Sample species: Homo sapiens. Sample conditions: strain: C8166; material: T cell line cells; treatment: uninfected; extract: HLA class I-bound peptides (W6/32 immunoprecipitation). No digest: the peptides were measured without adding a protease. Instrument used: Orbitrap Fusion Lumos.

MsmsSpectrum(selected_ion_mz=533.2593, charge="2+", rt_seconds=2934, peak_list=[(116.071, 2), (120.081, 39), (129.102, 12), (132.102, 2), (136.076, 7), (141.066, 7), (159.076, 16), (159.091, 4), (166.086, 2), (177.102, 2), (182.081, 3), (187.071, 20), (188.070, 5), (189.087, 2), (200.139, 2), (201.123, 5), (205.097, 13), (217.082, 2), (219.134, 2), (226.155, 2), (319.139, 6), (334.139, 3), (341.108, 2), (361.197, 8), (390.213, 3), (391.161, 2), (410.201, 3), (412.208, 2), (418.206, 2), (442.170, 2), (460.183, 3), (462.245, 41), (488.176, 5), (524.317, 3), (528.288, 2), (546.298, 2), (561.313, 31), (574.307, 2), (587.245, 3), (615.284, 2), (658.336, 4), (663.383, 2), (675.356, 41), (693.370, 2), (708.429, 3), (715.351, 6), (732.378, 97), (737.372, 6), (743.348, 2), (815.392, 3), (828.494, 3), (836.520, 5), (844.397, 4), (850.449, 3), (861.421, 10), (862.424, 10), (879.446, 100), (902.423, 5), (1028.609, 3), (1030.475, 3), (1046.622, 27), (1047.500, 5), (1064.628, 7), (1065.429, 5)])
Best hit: GEFGNVTRW, 0.99
Modifications: none | Molecular formula: C48H68N14O14 | Calculated monoisotopic mass: 1064.5039 Da | Mass error: +0.1 ppm | Explained intensity: 75% | Backbone bonds with an ion: 7 of 8 | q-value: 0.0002 | Protein: E3 ubiquitin-protein ligase RNFT1 (RNFT1, Q5M7Z0) | Location: 313-321 | Neutral mass: 1064.504 Da
Fragment matches: [(120.08, "Imm-F"), (159.08, "a_2"), (159.09, "Imm-W"), (187.07, "b_2"), (201.12, "int VT"), (205.10, "y_1"), (319.14, "int FGN"), (334.14, "b_3"), (361.20, "y_2"), (391.16, "b_4"), (418.21, "int FGNV"), (462.25, "y_3"), (488.18, "b_5-NH3"), (561.31, "y_4"), (587.25, "b_6-NH3"), (658.34, "y_5-NH3"), (675.36, "y_5"), (715.35, "y_6-NH3"), (732.38, "y_6"), (844.40, "b_8-NH3"), (861.42, "b_8"), (862.42, "y_7-NH3"), (879.45, "y_7")]